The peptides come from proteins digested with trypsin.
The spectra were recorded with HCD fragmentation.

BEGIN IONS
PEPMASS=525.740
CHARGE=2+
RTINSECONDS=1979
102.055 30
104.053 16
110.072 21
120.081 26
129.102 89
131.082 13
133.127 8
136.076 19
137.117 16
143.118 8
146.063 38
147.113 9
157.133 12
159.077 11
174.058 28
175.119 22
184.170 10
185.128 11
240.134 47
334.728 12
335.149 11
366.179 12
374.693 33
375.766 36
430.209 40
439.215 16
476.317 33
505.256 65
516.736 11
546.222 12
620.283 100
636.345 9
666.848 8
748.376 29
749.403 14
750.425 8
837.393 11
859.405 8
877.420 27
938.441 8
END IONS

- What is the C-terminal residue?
  The residue is arginine (R).

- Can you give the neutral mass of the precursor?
  Evaluating 2 × (m/z − 1.00728) gives 1049.465 Da.

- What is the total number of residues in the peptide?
  Its length is 8 residues.

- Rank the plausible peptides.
  (ac)-MEKDGLC(cam)R [confident]

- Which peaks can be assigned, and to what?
  102.055 → imm. E
104.053 → imm. M
146.063 → a1
174.058 → b1
175.119 → y1
335.149 → y2
366.179 → y6-NH3^2
374.693 → y6^2
430.209 → y7-H2O^2
439.215 → y7^2
505.256 → y4
516.736 → precursor-H2O^2
546.222 → b4
620.283 → y5
748.376 → y6
859.405 → y7-H2O
877.420 → y7